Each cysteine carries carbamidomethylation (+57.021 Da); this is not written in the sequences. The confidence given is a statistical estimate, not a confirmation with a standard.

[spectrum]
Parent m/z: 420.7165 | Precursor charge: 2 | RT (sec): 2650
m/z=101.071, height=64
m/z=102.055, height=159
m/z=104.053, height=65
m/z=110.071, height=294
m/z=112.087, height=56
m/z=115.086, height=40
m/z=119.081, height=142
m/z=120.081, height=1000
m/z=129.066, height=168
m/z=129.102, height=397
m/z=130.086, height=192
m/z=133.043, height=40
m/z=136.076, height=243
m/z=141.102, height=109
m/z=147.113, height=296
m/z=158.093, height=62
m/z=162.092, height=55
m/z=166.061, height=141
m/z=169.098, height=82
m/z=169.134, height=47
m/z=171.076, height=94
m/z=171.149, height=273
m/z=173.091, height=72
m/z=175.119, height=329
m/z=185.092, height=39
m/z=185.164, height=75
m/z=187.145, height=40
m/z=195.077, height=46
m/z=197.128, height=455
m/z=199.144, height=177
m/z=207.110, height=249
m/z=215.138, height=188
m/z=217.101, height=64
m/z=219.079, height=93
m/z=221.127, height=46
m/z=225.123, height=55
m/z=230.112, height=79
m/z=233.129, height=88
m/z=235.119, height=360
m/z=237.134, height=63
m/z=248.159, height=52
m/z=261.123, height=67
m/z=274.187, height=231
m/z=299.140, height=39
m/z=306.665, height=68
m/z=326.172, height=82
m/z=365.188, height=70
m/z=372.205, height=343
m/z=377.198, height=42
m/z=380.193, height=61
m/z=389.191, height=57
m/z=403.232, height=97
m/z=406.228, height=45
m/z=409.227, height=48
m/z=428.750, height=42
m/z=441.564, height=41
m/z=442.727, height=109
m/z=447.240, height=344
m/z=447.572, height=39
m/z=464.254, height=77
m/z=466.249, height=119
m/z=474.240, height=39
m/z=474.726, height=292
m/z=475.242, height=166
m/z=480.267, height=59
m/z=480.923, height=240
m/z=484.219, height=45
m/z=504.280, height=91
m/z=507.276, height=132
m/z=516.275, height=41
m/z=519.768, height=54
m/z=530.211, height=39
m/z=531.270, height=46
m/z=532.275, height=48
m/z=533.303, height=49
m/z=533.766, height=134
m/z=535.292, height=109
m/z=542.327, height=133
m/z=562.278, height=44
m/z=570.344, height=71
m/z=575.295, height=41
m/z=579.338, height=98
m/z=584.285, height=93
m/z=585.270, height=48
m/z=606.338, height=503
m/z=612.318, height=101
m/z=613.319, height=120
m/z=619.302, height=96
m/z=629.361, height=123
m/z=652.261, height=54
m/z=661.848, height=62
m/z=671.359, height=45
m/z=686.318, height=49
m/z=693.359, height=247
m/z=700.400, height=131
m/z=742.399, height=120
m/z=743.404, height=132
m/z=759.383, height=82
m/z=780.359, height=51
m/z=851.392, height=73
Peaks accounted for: 147.113 (y1); 365.188 (y3); 464.254 (y4); 535.292 (y5); 606.338 (y6); 693.359 (y7); 129.102 (y1-H2O); 130.086 (y1-NH3); 542.327 (y6-CH4SO); 629.361 (y7-CH4SO); 217.101 (b2-H2O); 207.110 (a2); 230.112 (int SAA); 104.053 (Imm-M); 120.081 (Imm-F)
Rank 1: FSAAVM[+15.9949]AK
Estimated probability: 99%
Mods: oxidation on M6 | Calculated monoisotopic mass: 839.4211 Da | Precursor mass error: -3.2 ppm

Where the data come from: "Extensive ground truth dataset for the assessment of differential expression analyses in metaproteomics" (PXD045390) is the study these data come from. Digestion protease: trypsin. Fragment spectra were generated by HCD and measured on Orbitrap Exploris 480.